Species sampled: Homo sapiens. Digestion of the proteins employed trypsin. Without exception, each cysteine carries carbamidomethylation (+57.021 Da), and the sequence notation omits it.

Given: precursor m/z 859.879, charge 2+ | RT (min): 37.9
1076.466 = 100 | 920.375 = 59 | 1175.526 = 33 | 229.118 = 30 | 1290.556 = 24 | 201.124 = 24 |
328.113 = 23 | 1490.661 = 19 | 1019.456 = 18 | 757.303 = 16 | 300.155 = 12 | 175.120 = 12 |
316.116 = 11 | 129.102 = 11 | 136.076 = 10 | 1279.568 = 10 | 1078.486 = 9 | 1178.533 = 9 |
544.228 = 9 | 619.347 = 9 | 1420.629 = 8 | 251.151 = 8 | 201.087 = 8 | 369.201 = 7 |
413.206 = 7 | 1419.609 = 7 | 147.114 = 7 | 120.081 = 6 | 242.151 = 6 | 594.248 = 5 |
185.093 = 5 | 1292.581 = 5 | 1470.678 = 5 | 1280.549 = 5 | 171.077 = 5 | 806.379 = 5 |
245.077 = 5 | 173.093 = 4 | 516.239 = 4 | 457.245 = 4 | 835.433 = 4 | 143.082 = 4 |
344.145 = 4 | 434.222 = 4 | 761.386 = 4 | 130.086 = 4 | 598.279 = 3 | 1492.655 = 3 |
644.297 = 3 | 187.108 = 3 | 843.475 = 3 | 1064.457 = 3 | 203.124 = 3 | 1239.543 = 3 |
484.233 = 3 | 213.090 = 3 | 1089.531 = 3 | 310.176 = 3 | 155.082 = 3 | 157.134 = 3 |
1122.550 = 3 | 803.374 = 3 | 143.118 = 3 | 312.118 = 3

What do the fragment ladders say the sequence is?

Neutral mass 1717.743 Da (precursor m/z 859.879, 2+).

We read the y series from the C-terminus, starting from water plus a proton (19.018):
y1 175.120: +156.102 = R
y3 434.222: +259.102 = perhaps C(+57.02) + V, or M + Q (order unknown)
y4 594.248: +160.026 = C(+57.02)
y5 757.303: +163.055 = Y
y6 920.375: +163.072 = Y
y7 1019.456: +99.081 = V
y8 1076.466: +57.010 = G
y9 1175.526: +99.060 = V
y10 1290.556: +115.030 = D
y11 1419.609: +129.053 = E
y12 1490.661: +71.052 = A
Between the last y ion and the whole peptide (MH+): 228.09 = perhaps M + P, or N + N (order unknown)

b ions: N-terminus first, starting mass one proton (1.007):
b2 229.118: +228.111 = perhaps D + L/I, or E + V, or M + P (order unknown)
b3 300.155: +71.037 = A
b5 544.228: +244.073 = perhaps D + E, or M(+15.99) + P (order unknown)

Result: [228.111]AEDVGVYYC[259.102]R, incomplete where a mass is shown.

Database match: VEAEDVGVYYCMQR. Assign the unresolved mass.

- VE: calculated 228.111, observed 228.111
- MQ: calculated 259.099, observed 259.102
The peptide's calculated mass is 1717.744 Da.

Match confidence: confident
Fragment assignments:
136.076 → imm(Y)
173.093 → internal-EA-CO
175.120 → y1
201.087 → internal-EA
201.124 → a2
229.118 → b2
245.077 → internal-ED
300.155 → b3
316.116 → internal-AED
344.145 → internal-EDV
434.222 → y3
544.228 → b5
594.248 → y4
757.303 → y5
920.375 → y6
1019.456 → y7
1076.466 → y8
1175.526 → y9
1290.556 → y10
1419.609 → y11
1490.661 → y12